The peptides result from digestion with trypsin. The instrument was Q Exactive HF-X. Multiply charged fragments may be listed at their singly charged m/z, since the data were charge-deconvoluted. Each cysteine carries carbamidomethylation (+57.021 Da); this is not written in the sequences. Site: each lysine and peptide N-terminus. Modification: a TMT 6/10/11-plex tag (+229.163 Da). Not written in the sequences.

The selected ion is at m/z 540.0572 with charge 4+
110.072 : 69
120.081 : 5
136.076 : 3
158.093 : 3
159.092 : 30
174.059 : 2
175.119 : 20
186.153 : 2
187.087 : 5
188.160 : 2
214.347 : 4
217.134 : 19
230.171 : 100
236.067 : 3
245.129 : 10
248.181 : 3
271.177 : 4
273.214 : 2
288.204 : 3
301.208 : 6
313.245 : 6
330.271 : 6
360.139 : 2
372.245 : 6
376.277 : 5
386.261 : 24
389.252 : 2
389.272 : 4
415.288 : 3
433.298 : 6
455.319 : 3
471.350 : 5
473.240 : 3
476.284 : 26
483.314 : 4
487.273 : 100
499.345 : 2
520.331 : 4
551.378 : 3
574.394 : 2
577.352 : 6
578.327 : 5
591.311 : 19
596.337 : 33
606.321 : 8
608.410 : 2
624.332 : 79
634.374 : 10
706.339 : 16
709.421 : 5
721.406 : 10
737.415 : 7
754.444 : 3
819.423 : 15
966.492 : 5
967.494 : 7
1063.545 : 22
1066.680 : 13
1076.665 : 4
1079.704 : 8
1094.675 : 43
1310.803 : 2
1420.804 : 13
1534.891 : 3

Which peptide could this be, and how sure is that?
AADHLKPFLDDSTLR, probability 99%

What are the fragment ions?
110.072 H immonium, 120.081 F immonium, 158.093 y1-NH3, 175.119 y1, 217.134 int(PF-CO), 230.171 whole tag, 245.129 int(PF), 271.177 y2-NH3, 273.214 a1, 288.204 y2, 301.208 b1, 372.245 b2, 389.252 y3, 455.319 int(KP), 471.350 int(LK), 473.240 int(PFLD), 476.284 y4, 487.273 b3, 591.311 y5, 596.337 a4, 606.321 b4-H2O, 608.410 int(HLK), 624.332 b4, 706.339 y6, 709.421 a5, 737.415 b5, 819.423 y7, 966.492 y8, 1063.545 y9, 1066.680 a6, 1076.665 b6-H2O, 1094.675 b6, 1420.804 y10

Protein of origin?
U4/U6 small nuclear ribonucleoprotein Prp3 (PRPF3, O43395), residues 47 to 61.

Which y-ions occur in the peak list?
y1, y2, y3, y4, y5, y6, y7, y8, y9 and y10.

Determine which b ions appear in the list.
b1, b2, b3, b4, b5 and b6.